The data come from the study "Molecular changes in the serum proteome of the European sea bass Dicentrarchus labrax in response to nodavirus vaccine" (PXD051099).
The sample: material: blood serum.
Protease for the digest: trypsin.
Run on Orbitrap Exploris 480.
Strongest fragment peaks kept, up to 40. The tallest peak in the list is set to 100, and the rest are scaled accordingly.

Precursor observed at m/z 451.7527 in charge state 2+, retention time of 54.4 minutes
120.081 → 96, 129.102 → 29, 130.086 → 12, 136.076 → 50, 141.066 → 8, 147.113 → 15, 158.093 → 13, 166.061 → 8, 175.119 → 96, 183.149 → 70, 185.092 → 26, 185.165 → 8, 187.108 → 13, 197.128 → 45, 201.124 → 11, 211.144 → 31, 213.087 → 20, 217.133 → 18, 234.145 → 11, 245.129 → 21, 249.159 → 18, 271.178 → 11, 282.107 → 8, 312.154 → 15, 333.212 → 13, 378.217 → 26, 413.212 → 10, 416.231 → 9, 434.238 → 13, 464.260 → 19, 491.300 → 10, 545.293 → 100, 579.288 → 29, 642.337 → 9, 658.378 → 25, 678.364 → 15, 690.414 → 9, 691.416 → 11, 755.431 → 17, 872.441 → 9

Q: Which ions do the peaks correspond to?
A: 545.293: y5, 120.081: immonium F, 129.102: y1-H2O, 378.217: y7 2+, 658.378: y6, 245.129: b2, 217.133: a2, 755.431: y7, 312.154: internal PDV, 147.113: y1, 333.212: y3, 130.086: y1-NH3, 234.145: y2

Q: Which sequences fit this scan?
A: FPIPDVSK - confident

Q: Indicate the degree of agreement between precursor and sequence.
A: The calculated m/z comes out at 451.7527, for an error of -0.1 ppm.

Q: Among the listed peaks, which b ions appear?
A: b2.